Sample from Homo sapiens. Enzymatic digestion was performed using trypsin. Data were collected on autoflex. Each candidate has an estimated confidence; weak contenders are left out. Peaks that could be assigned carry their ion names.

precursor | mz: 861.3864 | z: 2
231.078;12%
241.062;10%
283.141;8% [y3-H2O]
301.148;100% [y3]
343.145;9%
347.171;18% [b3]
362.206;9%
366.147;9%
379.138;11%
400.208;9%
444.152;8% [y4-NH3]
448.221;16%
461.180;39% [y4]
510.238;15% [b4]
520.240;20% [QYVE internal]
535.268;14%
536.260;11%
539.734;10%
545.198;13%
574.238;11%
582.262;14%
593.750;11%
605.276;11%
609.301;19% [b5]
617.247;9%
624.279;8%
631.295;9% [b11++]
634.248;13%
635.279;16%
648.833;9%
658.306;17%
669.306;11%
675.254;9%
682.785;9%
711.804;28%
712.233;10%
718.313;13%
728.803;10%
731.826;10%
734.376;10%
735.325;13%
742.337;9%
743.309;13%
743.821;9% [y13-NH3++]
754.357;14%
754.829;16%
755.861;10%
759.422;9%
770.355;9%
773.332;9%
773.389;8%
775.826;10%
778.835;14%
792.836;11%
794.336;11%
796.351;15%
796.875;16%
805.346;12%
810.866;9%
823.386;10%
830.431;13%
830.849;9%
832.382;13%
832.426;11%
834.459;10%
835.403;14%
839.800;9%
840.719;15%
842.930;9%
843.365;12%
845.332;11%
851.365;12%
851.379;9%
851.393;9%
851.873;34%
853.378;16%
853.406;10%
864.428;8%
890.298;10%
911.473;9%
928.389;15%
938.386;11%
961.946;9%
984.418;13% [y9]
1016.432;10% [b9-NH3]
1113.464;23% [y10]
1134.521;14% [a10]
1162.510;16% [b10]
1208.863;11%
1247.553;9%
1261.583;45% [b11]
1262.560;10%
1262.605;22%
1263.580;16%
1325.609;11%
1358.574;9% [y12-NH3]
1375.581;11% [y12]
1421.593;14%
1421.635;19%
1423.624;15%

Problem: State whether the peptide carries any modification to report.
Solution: Yes, report carbamidomethylation on C12.

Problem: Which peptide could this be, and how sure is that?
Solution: {"AFQYVETHGEVC[Carbamidomethyl]PAN": "high"}